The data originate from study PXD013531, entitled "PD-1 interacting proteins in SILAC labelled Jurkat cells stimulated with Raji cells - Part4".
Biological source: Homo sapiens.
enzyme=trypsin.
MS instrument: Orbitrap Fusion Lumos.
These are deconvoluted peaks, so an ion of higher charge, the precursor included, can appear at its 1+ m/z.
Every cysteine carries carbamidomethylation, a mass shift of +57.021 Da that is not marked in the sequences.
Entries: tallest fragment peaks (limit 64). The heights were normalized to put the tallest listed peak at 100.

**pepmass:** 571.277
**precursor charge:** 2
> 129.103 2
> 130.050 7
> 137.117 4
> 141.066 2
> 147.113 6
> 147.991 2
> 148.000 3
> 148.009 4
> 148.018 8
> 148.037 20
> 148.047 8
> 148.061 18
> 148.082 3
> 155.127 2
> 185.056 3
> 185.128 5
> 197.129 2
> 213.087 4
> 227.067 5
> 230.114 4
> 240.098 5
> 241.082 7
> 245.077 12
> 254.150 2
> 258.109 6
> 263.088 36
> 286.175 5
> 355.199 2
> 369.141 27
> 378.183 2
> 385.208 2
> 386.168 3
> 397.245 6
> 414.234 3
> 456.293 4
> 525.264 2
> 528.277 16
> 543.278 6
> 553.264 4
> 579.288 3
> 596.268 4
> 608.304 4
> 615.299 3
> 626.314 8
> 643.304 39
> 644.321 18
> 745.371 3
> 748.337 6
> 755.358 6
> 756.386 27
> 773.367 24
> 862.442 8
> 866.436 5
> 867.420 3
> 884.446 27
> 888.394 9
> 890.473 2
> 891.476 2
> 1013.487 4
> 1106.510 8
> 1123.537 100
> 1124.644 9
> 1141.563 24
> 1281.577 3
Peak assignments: y(1) at 185.128; a(2) at 230.114; b(2)-H2O at 240.098; b(2)-NH3 at 241.082; b(2) at 258.109; y(2) at 286.175; b(3)-NH3 at 369.141; b(3) at 386.168; y(3) at 414.234; y(4) at 528.277; b(5)-H2O at 596.268; y(5) at 643.304; y(6) at 756.386; y(7)-H2O at 866.436; y(7)-NH3 at 867.420; y(7) at 884.446; y(8) at 1013.487
Best hit: QEQIDNQTR(+10) [firm, 99%]
Modifications: a heavy SILAC label on R9
Molecular formula: C38[13C]6H74N12[15N]4O19
Bonds covered: 8 of 8
Protein: Spectrin alpha chain, non-erythrocytic 1 (SPTAN1, Q13813)
Taxon: Homo sapiens
Order not fixed by the main ion series: none